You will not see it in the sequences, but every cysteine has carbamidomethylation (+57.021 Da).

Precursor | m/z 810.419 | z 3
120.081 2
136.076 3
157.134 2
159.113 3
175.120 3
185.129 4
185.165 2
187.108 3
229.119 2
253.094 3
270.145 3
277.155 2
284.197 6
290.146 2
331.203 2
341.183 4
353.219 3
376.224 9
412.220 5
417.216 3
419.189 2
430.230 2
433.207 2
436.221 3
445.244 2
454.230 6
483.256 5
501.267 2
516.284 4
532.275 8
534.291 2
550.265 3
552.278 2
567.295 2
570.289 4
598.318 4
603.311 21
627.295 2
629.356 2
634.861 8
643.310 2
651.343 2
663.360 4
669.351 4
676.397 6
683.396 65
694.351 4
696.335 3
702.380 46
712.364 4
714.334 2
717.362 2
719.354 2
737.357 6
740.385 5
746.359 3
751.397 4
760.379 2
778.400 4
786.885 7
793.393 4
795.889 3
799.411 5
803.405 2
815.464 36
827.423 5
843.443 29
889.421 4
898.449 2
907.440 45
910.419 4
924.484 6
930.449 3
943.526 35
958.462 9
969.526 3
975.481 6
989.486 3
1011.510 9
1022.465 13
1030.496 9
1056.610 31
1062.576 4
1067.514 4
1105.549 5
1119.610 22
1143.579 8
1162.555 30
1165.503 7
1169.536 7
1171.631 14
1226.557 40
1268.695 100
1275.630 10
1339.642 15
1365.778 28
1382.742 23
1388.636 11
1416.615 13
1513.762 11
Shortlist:
1. SVTAAASVQTMNPDLQIVALEDR [0.99]
PTMs: none
Formula: C102H173N29O37S
Explained intensity: 42%
Bonds covered: 16 of 22
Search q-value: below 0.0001
Observed mass: 2428.235 Da
Residues the ladder does not order: S1-V2, T3-A5, S7-T10
What each peak is: 1268.695 (y11); 702.380 (y6); 815.464 (y7); 943.526 (y8); 1056.610 (y9); 1382.742 (y12); 603.311 (y5); 1171.631 (y10); 1513.762 (y13); 1030.496 (b11-NH3); 532.275 (y4); 284.197 (internal IVA); 454.230 (internal PDLQ); 483.256 (b6-H2O); 412.220 (b5-H2O); 570.289 (b7-H2O); 669.351 (b8-H2O); 341.183 (b4-H2O); 185.129 (internal AL); 187.108 (b2); 270.145 (b3-H2O); 175.120 (y1); 159.113 (a2); 157.134 (internal AL-CO); 290.146 (y2); 501.267 (b6); 430.230 (b5); 229.119 (internal DL); 419.189 (y3)

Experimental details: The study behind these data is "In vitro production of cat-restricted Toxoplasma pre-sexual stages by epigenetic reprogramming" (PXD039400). The study's record names Homo sapiens and Toxoplasma gondii RH. The sample: strain: RH AP2XII-1 mAID / AP2XI-2 mAID; material: infected human foreskin fibroblast cells; genotype: AP2XII-1 and AP2XI-2 conditional double knockdown (auxin-inducible degron); treatment: indole-3-acetic acid (AP2 depletion); time: 48 h; medium: DMEM with 10% fetal bovine serum. The digest was prepared with trypsin. The mass spectrometer was Q Exactive HF.